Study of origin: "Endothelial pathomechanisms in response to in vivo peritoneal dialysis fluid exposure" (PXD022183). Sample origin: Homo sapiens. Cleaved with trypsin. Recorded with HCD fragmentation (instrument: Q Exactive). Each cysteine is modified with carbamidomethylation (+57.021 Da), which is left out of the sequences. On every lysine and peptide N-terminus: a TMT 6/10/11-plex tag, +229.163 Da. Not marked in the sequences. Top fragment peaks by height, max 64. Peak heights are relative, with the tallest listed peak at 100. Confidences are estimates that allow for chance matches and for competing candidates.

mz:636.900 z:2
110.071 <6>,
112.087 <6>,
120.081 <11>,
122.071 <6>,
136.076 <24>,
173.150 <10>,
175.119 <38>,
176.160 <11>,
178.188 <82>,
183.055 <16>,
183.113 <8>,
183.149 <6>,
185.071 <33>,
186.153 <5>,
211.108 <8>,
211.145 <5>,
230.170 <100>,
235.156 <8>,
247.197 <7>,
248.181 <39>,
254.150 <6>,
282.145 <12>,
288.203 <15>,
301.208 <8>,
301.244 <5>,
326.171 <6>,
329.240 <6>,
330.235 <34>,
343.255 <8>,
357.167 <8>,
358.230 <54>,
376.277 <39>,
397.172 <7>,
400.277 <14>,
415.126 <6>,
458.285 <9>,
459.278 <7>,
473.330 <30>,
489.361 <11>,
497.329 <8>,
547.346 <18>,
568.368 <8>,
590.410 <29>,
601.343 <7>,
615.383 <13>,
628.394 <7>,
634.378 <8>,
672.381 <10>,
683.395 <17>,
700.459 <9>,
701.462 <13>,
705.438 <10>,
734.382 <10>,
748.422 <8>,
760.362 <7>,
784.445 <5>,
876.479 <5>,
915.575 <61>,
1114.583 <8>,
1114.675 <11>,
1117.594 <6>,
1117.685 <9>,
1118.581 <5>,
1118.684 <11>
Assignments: 376.277: y1 +K | 489.361: y2 +L | 590.410: y3 +T | 705.438: y4 +D | 915.575: y6 +PL | 358.230: b1 +Q | 568.368: b3 +PL | 683.395: b4 +D | 784.445: b5 +T | 330.235: a1 | 628.394: precursor-NH3 2+ | 326.171: PLD internal | 230.170: intact tag
Candidates, best first:
* QPLDTLK (prob. 90%)
* QPLDTIK (prob. 5%)
Theoretical neutral mass: 1271.7855 Da
Explained intensity: 37%
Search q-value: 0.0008
Measured neutral mass: 1271.785 Da